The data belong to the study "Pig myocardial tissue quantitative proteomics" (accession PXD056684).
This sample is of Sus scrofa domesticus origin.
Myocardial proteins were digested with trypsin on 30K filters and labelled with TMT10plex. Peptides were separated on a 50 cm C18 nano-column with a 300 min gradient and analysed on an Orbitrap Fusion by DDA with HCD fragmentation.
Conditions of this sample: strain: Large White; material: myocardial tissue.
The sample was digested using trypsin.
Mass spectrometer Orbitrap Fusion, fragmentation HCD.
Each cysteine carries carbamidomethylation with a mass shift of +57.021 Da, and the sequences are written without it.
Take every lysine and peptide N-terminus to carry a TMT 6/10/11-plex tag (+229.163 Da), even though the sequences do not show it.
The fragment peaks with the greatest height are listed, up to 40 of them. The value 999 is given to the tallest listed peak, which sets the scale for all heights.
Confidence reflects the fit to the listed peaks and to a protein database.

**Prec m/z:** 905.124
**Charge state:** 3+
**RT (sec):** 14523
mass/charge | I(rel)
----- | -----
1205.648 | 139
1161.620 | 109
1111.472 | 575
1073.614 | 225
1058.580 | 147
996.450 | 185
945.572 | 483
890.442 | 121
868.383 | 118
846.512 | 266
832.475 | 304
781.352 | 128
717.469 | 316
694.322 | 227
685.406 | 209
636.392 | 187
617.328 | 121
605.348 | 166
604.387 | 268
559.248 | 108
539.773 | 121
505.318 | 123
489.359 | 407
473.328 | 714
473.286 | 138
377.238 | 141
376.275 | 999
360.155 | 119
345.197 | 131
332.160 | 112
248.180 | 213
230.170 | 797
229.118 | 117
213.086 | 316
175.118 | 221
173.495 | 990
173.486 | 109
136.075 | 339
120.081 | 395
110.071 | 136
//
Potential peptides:
  DFSDSSQDPDFAQVVELDLK | 99%
Molecular formula: C114[13C]8H187N25[15N]2O42 | Matched intensity: 54% | Bonds covered: 12 of 19 | Source protein: Cytoplasmic aconitate hydratase (ACO1, A0A0B8RTY4) | Protein positions: 345-364 | Taxon: Sus scrofa
Interpreted peaks: 120.081 F immonium; 213.086 DP internal; 229.118 VE internal; 230.170 tag ion; 345.197 b1; 360.155 PDF internal; 376.275 y1; 489.359 y2; 559.248 PDFAQ internal; 604.387 y3; 694.322 b4; 717.469 y4; 781.352 b5; 846.512 y5; 868.383 b6; 945.572 y6; 996.450 b7; 1111.472 b8